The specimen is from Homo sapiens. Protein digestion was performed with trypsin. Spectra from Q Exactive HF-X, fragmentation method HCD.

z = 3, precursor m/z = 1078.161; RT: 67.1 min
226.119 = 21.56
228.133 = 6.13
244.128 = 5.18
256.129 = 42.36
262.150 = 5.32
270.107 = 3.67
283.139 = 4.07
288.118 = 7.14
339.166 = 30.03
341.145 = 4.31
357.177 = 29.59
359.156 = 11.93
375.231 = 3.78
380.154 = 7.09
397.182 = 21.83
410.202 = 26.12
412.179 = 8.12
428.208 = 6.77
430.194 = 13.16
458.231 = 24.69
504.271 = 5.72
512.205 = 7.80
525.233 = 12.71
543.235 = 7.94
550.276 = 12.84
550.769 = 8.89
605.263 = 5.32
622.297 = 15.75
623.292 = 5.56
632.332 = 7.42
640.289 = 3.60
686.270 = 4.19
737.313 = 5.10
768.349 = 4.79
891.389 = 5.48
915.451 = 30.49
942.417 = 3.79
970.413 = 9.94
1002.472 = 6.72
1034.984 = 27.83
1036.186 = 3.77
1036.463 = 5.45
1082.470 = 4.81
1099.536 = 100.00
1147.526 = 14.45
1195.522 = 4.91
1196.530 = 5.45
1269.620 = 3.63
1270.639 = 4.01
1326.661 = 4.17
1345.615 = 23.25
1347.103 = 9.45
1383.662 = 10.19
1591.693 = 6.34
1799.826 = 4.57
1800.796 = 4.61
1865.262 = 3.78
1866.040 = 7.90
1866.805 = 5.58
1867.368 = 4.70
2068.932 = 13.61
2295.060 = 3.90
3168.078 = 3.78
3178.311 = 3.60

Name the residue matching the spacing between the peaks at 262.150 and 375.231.
Subtraction gives 113.081, which matches the residue mass of leucine or isoleucine (L/I) (113.084).

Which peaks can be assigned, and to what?
1099.54 y10, 256.13 b3, 915.45 y8, 339.17 b4-18, 357.18 b4, 1034.98 y23^2, 410.20 b5-18, 458.23 y8^2, 1345.62 y30^2, 397.18 int. GNPQ, 226.12 int. PQ, 1147.53 y25^2, 2068.93 y23, 550.28 y10^2, 525.23 b6-18, 359.16 int. ATAD, 1383.66 y14, 412.18 int. PGEQ, 543.24 b6, 632.33 y5, 288.12 int. TAD, 428.21 b5, 1002.47 y9, 228.13 a3, 504.27 y4, 1036.46 b12, 262.15 y2, 244.13 y4-17^2, 1195.52 y26-18^2, 768.35 b9, 1799.83 y20, 341.15 int. ADPG, 1326.66 y13, 283.14 int. QPG, 375.23 y3, 270.11 int. DPG, 1269.62 y12, 640.29 b7

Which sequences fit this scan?
(ac)-AAATADPGAGNPQPGDSSGGGAGGGLPSPGEQELSR
Probability correct: 0.99